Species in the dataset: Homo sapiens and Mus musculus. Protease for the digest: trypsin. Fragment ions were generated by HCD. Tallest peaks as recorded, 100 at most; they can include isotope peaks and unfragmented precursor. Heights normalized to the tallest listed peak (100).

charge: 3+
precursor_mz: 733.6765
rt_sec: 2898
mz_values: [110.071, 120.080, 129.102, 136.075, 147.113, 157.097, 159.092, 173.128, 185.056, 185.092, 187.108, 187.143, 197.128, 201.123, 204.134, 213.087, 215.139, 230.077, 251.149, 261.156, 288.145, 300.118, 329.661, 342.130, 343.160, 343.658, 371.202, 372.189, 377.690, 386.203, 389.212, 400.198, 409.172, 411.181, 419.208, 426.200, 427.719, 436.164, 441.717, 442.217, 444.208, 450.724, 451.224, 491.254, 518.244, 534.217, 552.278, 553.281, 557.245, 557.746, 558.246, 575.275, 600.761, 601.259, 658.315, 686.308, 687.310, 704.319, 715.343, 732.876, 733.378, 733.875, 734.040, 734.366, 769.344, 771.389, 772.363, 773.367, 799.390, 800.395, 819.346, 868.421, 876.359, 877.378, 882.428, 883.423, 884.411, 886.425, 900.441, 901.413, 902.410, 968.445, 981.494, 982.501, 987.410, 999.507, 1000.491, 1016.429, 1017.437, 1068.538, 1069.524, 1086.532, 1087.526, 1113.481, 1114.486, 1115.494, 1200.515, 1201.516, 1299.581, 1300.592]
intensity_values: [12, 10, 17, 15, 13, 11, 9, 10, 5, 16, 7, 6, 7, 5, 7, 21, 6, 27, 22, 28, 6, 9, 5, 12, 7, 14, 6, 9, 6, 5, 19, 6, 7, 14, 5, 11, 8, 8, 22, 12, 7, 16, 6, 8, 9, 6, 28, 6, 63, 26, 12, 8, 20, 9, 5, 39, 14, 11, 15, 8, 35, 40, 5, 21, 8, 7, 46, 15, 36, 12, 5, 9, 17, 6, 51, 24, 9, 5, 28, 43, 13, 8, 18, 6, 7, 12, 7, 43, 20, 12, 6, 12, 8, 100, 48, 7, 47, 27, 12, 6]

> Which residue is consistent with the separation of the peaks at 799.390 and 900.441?
Gap: 101.051 | Match: threonine (T) | Residue mass: 101.048

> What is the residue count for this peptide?
19 residues.

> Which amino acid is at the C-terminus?
Lysine, written K.

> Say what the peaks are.
110.071 is imm H, 120.080 is imm F, 129.102 is y1-18, 136.075 is imm Y, 147.113 is y1, 157.097 is int. SP-28, 173.128 is int. TV-28, 185.092 is int. SP, 187.108 is y2-17, 187.143 is int. LT-28, 197.128 is int. LT-18, 201.123 is int. TV, 204.134 is y2, 213.087 is int. PD, 215.139 is int. LT, 251.149 is b2, 261.156 is y3, 300.118 is int. SPD, 342.130 is int. PDE, 343.658 is b5^2, 371.202 is y4-18, 372.189 is y4-17, 389.212 is y4, 400.198 is b6^2, 411.181 is b3, 436.164 is int. C(+57.02)FQ, 441.717 is b7-18^2, 442.217 is b7-18^2 isotope, 450.724 is b7^2, 451.224 is b7^2 isotope, 491.254 is b8-18^2, 552.278 is y5, 553.281 is y5 isotope, 557.245 is y10^2, 557.746 is y10^2 isotope, 558.246 is y10^2 2nd isotope, 600.761 is y11^2, 601.259 is y11^2 isotope, 658.315 is a5, 686.308 is b5, 687.310 is b5 isotope, 715.343 is y6, 772.363 is y7, 773.367 is y7 isotope, 799.390 is b6, 800.395 is b6 isotope, 882.428 is b7-18, 900.441 is b7, 901.413 is y8, 902.410 is y8 isotope, 981.494 is b8-18, 982.501 is b8-18 isotope, 999.507 is b8, 1016.429 is y9, 1017.437 is y9 isotope, 1068.538 is b9-18, 1069.524 is b9-17, 1086.532 is b9, 1087.526 is b9 isotope, 1113.481 is y10, 1114.486 is y10 isotope, 1115.494 is y10 2nd isotope, 1200.515 is y11, 1201.516 is y11 isotope, 1299.581 is y12, 1300.592 is y12 isotope

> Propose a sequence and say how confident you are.
LHC(+57.02)FQLTVSPDEGYYQGGK [0.99]